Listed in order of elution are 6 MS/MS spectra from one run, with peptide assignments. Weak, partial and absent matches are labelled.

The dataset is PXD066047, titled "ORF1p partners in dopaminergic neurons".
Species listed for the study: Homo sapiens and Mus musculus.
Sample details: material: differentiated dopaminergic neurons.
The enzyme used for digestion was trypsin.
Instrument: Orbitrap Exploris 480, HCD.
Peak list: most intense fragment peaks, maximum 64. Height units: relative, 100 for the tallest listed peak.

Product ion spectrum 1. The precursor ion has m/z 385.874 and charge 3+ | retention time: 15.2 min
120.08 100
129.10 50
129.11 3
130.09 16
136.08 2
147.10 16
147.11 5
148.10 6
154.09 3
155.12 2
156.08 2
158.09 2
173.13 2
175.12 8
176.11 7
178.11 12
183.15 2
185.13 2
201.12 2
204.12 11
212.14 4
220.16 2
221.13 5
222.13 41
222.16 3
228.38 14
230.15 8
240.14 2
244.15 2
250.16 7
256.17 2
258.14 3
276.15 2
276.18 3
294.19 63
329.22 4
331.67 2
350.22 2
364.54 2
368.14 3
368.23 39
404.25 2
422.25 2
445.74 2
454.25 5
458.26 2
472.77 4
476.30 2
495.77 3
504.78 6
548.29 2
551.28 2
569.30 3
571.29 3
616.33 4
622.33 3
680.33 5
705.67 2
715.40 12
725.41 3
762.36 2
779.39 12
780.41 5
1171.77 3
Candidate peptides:
  FTKVEM[Oxidation]KEK | 99%
Elemental formula: C51H86N12O16S
Intensity explained: 46%
Measured neutral mass: 1154.600 Da
Order not fixed by the main ion series: K7-E8
Matched peaks: 120.08 is imm F, 129.10 is y1-H2O, 130.09 is y1-NH3, 147.11 is y1, 221.13 is a2, 244.15 is y4-CH4SO^2, 258.14 is y2-H2O, 276.15 is y4^2, 329.22 is internal TKV, 364.54 is precursor-CH4SO^3, 404.25 is y3, 422.25 is y7-CH4SO^2, 445.74 is y7-NH3^2, 454.25 is y7^2, 458.26 is internal TKVE, 472.77 is y8-CH4SO^2, 476.30 is b4, 495.77 is y8-H2O^2, 504.78 is y8^2, 551.28 is y4, 616.33 is y5-CH4SO, 680.33 is y5, 715.40 is y6-CH4SO, 762.36 is y6-NH3, 779.39 is y6

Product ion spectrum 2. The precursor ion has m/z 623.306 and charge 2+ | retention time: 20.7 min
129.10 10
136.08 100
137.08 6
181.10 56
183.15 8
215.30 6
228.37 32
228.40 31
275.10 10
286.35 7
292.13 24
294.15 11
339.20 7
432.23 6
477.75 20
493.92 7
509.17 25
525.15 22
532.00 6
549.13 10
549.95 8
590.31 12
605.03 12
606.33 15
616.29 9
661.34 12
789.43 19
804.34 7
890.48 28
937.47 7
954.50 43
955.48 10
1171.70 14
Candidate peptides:
  YQPLQNHAKM[Oxidation] | 90%
Elemental formula: C54H84N16O16S
Intensity explained: 47%
Measured neutral mass: 1244.597 Da
Order not fixed by the main ion series: Y1-Q2, P3-Q5, N6-A8, K9-M10
Matched peaks: 136.08 is imm Y, 137.08 is imm Y 13C, 275.10 is b2-NH3, 292.13 is b2, 294.15 is y2, 477.75 is y8^2, 590.31 is internal PLQNH, 616.29 is y5, 661.34 is internal PLQNHA, 890.48 is y8-CH4SO, 937.47 is y8-NH3, 954.50 is y8

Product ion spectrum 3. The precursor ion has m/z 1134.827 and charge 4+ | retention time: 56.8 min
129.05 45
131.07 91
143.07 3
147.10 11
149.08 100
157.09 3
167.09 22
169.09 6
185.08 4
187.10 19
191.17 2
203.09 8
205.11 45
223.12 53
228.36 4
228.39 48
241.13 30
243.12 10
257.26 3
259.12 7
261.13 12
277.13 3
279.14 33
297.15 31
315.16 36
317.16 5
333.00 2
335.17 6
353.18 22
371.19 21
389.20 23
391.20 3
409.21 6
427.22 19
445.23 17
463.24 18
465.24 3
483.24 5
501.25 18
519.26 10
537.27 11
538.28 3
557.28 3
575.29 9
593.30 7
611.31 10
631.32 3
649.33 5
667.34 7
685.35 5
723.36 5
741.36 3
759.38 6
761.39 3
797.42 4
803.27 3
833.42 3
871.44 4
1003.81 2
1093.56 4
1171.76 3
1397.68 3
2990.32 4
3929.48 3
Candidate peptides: no confident match
Measured neutral mass: 4535.279 Da

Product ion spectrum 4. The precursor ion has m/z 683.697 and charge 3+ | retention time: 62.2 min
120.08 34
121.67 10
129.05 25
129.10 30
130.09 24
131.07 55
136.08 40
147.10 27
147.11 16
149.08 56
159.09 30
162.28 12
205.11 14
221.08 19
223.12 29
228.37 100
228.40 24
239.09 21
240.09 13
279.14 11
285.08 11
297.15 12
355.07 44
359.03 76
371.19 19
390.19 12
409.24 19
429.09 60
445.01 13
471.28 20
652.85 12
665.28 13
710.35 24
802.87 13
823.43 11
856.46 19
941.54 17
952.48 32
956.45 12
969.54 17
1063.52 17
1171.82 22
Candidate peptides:
  IKRNEQSLQEIWDYVK | 90%
Elemental formula: C92H145N25O28
Intensity explained: 28%
Measured neutral mass: 2048.069 Da
Order not fixed by the main ion series: I1-S7, W12-D13, Y14-V15
Matched peaks: 129.10 is y1-H2O, 130.09 is y1-NH3, 136.08 is imm Y, 147.11 is y1, 159.09 is imm W, 371.19 is internal LQE, 409.24 is y3, 710.35 is y5, 823.43 is y6, 856.46 is b7, 952.48 is y7, 969.54 is b8, 1063.52 is y8-NH3

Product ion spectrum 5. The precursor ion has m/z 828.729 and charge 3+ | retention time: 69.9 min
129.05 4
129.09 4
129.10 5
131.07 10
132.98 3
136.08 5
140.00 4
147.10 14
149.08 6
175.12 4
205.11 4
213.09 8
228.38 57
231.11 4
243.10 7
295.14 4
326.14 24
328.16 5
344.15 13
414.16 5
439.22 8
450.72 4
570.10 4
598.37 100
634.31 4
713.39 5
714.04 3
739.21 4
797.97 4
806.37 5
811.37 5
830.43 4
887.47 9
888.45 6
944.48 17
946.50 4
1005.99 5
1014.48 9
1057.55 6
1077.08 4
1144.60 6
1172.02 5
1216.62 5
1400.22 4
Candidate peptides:
  [Acetyl]-AETLPGSGDSGPGTASLGPGVAETGTR | 90%
Elemental formula: C102H166N30O42
Intensity explained: 28%
Measured neutral mass: 2483.165 Da
Order not fixed by the main ion series: A1-E2, P5-A15, P19-V21, A22-T26
Matched peaks: 175.12 is y1, 243.10 is b2, 326.14 is b3-H2O, 344.15 is b3, 414.16 is internal PGSGD, 439.22 is b4-H2O, 634.31 is y6, 887.47 is y9, 944.48 is y10, 1005.99 is y23-NH3^2, 1014.48 is y23^2, 1057.55 is y11, 1144.60 is y12

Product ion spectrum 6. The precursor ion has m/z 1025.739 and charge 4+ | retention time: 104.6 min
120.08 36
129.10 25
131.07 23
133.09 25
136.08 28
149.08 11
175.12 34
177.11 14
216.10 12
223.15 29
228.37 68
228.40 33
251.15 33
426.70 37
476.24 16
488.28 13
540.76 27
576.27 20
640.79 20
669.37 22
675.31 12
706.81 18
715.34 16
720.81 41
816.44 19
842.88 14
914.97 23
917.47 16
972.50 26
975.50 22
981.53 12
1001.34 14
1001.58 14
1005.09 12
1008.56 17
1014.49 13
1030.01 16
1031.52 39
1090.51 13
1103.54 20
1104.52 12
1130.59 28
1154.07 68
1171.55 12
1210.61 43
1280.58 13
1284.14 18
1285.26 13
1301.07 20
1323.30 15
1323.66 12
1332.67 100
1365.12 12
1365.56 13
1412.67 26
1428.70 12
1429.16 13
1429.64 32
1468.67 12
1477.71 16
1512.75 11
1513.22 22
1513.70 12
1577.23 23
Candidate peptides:
  GGEQEEERFDGMLLAMAQQHEGGVQELVNTFFSFLR | 60%
Measured neutral mass: 4098.927 Da
Matched peaks: 120.08 is imm F, 175.12 is y1, 216.10 is a3, 669.37 is y5, 816.44 is y6, 917.47 is y7, 1014.49 is y8-NH3, 1031.52 is y8, 1130.59 is y9, 1154.07 is y20^2, 1210.61 is y21-H2O^2, 1365.56 is b12